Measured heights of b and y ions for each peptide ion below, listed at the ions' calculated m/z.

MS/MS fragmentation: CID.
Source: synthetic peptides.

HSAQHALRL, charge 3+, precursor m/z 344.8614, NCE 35
132.102 9 y1+
225.098 20 b2+
236.666 7 y4++
281.130 77 b5++
288.203 58 y2+
305.195 65 y5++
316.649 75 b6++
401.287 100 y3+
404.743 12 y7++
424.194 52 b4+
448.259 77 y8++
451.241 96 b8++
472.324 98 y4+
561.253 4 b5+
609.383 10 y5+
632.290 1 b6+
737.442 1 y6+

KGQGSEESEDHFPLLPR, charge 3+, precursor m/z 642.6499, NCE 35
186.106 1 b4++
186.124 1 b2+
193.132 1 y3++
229.622 3 b5++
272.172 5 y2+
294.143 2 b6++
298.200 4 y5++
314.182 2 b3+
371.204 2 b4+
385.256 5 y3+
402.180 2 b8++
440.264 9 y7++
458.236 4 b5+
497.777 8 y8++
498.340 12 y4+
524.215 4 b10++
562.298 7 y9++
587.278 7 b6+
592.744 57 b11++
595.393 100 y5+
605.814 19 y10++
666.279 40 b12++
670.336 7 y11++
714.805 5 b13++
716.321 8 b7+
742.461 25 y6+
771.347 15 b14++
778.373 6 y13++
803.353 7 b8+
806.884 14 y14++
870.913 13 y15++
876.415 9 b16++
879.520 4 y7+
899.424 47 y16++
932.396 8 b9+
994.547 1 y8+
1047.422 14 b10+
1123.589 1 y9+
1184.481 2 b11+
1210.621 1 y10+
1331.550 1 b12+

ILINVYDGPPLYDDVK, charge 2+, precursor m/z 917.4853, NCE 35
340.259 2 b3+
361.208 2 y3+
454.302 4 b4+
476.235 9 y4+
502.258 1 y9++
553.371 20 b5+
639.298 16 y5+
641.304 2 y11++
690.838 2 y12++
716.434 12 b6+
747.859 6 y13++
752.383 2 y6+
804.401 18 y14++
831.461 29 b7+
849.435 5 y7+
860.943 4 y15++
888.483 22 b8+
946.488 65 y8+
985.535 3 b9+
1003.509 68 y9+
1082.588 1 b10+
1118.536 53 y10+
1195.672 9 b11+
1281.600 100 y11+
1358.735 9 b12+
1380.668 12 y12+
1473.762 3 b13+
1494.711 15 y13+
1588.789 3 b14+
1607.795 3 y14+
1687.858 4 b15+
1720.879 1 y15+

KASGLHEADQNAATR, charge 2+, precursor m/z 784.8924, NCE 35
362.193 6 b7++
457.277 5 b5+
532.284 22 y5+
556.758 7 y10++
594.336 25 b6+
660.342 95 y6+
697.837 6 b14++
720.845 67 y14++
723.378 18 b7+
775.369 55 y7+
846.406 59 y8+
909.442 100 b9+
975.449 81 y9+
1037.501 9 b10+
1112.508 73 y10+
1225.592 28 y11+
1282.613 8 y12+
1369.646 19 y13+
1394.666 7 b14+

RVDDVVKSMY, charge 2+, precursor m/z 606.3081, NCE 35
182.081 2 y1+
256.177 1 b2+
293.153 1 b5++
313.122 8 y2+
314.162 1 y5++
371.204 16 b3+
400.154 5 y3+
406.735 3 b7++
421.210 1 y7++
450.251 28 b8++
486.231 46 b4+
515.771 44 b9++
528.249 23 y4+
528.258 23 y9++
585.299 24 b5+
627.317 5 y5+
684.367 100 b6+
726.385 17 y6+
812.462 89 b7+
841.412 8 y7+
899.495 5 b8+
956.439 1 y8+
1030.535 1 b9+
1055.508 1 y9+

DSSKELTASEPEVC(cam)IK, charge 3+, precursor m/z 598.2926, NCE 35
203.066 1 b2+
210.617 1 y3++
260.152 1 y4++
260.197 1 y2+
274.122 1 b5++
290.098 1 b3+
324.673 1 y5++
373.199 77 y6++
381.187 1 b7++
416.706 1 b8++
418.193 1 b4+
420.228 3 y3+
437.721 3 y7++
460.222 6 b9++
481.237 7 y8++
516.755 11 y9++
519.296 4 y4+
524.743 44 b10++
547.236 1 b5+
567.279 3 y10++
573.270 3 b11++
623.821 1 y11++
637.791 1 b12++
648.339 3 y5+
660.320 4 b6+
687.325 2 b13++
688.342 1 y12++
745.391 100 y6+
752.390 1 y13++
761.368 3 b7+
767.341 2 b14++
795.906 2 y14++
823.883 13 b15++
832.405 10 b8+
839.422 1 y15++
874.434 3 y7+
919.437 3 b9+
961.466 4 y8+
1032.503 1 y9+
1048.479 23 b10+
1373.643 1 b13+

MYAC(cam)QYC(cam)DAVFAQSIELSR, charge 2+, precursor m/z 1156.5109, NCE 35
366.148 1 b3+
375.235 5 y3+
504.278 15 y4+
526.179 1 b4+
610.835 1 y11++
617.362 8 y5+
654.237 3 b5+
668.349 1 y12++
704.394 41 y6+
817.301 7 b6+
832.452 26 y7+
903.489 49 y8+
977.331 4 b7+
1009.459 7 y17++
1050.558 100 y9+
1092.358 10 b8+
1149.626 12 y10+
1163.396 3 b9+
1220.663 14 y11+
1262.464 35 b10+
1335.690 15 y12+
1409.532 16 b11+
1480.569 9 b12+
1495.721 18 y13+
1608.628 11 b13+
1658.784 12 y14+
1695.660 2 b14+
1786.843 3 y15+
1808.744 3 b15+
1937.787 2 b16+
1946.874 1 y16+

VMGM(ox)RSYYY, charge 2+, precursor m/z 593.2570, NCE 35
182.081 13 y1+
231.116 9 b2+
288.138 1 b3+
296.141 1 b5++
345.145 45 y2+
376.174 1 y5++
421.188 4 b7++
435.173 2 b4+
449.692 1 y6++
478.203 8 y7++
502.720 100 b8++
508.208 5 y3+
543.723 20 y8++
678.306 9 b6+
751.341 6 y5+
841.370 67 b7+
898.376 2 y6+
955.398 65 y7+
1004.433 63 b8+
1086.438 4 y8+

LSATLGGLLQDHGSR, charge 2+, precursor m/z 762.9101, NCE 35
262.151 1 y2+
272.160 1 b3+
319.172 6 y3+
373.208 5 b4+
406.704 1 y7++
456.231 31 y4+
463.246 2 y8++
486.292 6 b5+
491.757 2 y9++
520.268 7 y10++
543.314 4 b6+
571.258 20 y5+
576.810 12 y11++
600.335 6 b7+
603.828 1 b12++
627.333 21 y12++
632.338 3 b13++
662.852 28 y13++
675.854 4 b14++
699.317 33 y6+
706.368 23 y14++
713.419 9 b8+
812.401 44 y7+
826.503 7 b9+
925.485 14 y8+
954.562 7 b10+
982.506 36 y9+
1039.528 100 y10+
1069.589 10 b11+
1152.612 18 y11+
1206.648 11 b12+
1253.660 4 y12+
1263.669 4 b13+
1324.697 2 y13+
1350.701 4 b14+

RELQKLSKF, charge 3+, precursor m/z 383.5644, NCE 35
166.086 22 y1+
200.121 1 b3++
247.652 6 y4++
264.150 1 b4++
286.151 10 b2+
294.181 7 y2+
311.700 8 y5++
328.198 2 b5++
375.729 21 y6++
381.213 1 y3+
399.235 17 b3+
428.256 4 b7++
432.271 7 y7++
492.303 100 b8++
494.297 27 y4+
527.294 27 b4+
622.392 7 y5+
655.389 9 b5+
750.451 1 y6+
768.473 3 b6+
855.505 3 b7+
863.535 1 y7+
992.578 1 y8+

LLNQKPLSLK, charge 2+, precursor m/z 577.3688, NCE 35
227.175 10 b2+
260.197 6 y2+
279.186 1 y5++
299.190 1 b5++
341.218 5 b3+
343.234 1 y6++
347.229 9 y3+
404.258 1 b7++
407.263 3 y7++
447.774 11 b8++
460.313 12 y4+
464.285 100 y8++
469.277 16 b4+
504.316 6 b9++
520.827 49 y9++
557.366 63 y5+
597.372 5 b5+
685.461 30 y6+
694.425 1 b6+
807.509 6 b7+
813.519 16 y7+
894.541 18 b8+
927.562 45 y8+
1007.625 29 b9+
1040.646 3 y9+

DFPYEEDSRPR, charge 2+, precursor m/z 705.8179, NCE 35
263.103 1 b2+
272.172 2 y2+
315.670 1 y5++
360.155 1 b3+
380.191 1 y6++
428.273 1 y3+
444.712 1 y7++
515.305 15 y4+
523.219 1 b4+
526.244 2 y8++
570.236 1 b9++
574.770 12 y9++
618.762 1 b10++
630.332 3 y5+
648.304 100 y10++
652.261 1 b5+
759.374 2 y6+
781.304 3 b6+
888.417 1 y7+
896.331 1 b7+
983.363 1 b8+
1051.480 1 y8+
1139.464 2 b9+
1148.533 1 y9+
1236.517 1 b10+
1295.601 1 y10+